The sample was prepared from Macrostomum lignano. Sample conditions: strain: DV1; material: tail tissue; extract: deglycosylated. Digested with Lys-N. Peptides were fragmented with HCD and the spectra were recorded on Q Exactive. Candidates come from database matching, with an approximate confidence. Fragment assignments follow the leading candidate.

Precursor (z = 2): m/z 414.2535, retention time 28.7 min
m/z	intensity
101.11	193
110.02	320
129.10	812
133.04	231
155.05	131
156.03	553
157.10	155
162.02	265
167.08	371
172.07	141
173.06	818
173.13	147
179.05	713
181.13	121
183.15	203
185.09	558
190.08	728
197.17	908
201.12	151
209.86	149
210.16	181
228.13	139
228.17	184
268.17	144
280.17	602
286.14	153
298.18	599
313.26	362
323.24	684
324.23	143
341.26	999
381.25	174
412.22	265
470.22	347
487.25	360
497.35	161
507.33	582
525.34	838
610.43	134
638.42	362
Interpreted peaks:
m/z 341.26: b(3)
m/z 525.34: b(5)
m/z 173.06: y(2)-NH3
m/z 190.08: y(2)
m/z 323.24: b(3)-H2O
m/z 280.17: internal-IPS-H2O
m/z 298.18: internal-IPS
m/z 507.33: b(5)-H2O
m/z 185.09: internal-PS
m/z 167.08: internal-PS-H2O
m/z 638.42: b(6)
m/z 313.26: a(3)
m/z 487.25: y(5)
m/z 470.22: y(5)-NH3
m/z 412.22: internal-PSLN
m/z 101.11: a(1)
m/z 228.17: b(2)
m/z 210.16: b(2)-H2O
m/z 497.35: a(5)
m/z 157.10: internal-PS-CO
m/z 286.14: y(3)-NH3
m/z 201.12: internal-SL
m/z 173.13: internal-SL-CO
m/z 324.23: b(3)-NH3
m/z 172.07: y(2)-H2O
m/z 228.13: internal-LN
m/z 610.43: a(6)
Sequence: KVIPSLNG, 99%
Calculated mass: 826.4913 Da
Precursor error: +1.4 ppm
Share of listed intensity explained: 69%
Backbone bonds with an ion: 4 of 7
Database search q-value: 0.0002
Neutral mass: 826.492 Da